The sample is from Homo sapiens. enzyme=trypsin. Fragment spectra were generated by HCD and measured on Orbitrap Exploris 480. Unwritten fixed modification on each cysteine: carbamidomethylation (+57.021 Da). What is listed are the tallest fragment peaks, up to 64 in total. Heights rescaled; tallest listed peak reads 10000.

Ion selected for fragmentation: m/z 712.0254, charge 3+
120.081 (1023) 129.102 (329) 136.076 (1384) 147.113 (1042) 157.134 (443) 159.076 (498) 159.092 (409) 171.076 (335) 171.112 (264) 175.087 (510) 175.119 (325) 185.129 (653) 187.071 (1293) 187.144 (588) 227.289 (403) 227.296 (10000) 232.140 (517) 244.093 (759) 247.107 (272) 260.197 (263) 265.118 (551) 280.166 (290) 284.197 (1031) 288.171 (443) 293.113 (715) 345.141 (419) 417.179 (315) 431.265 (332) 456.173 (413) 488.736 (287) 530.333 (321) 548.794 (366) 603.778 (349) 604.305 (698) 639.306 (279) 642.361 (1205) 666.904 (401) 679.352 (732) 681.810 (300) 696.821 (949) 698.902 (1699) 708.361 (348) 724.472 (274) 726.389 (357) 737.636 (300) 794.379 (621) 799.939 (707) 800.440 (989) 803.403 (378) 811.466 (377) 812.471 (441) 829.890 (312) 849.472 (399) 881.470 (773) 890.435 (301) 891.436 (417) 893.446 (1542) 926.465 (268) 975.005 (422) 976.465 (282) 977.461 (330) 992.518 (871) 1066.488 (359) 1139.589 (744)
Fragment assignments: no ion series assigned
Ranking: unknown
Measured neutral mass: 2133.054 Da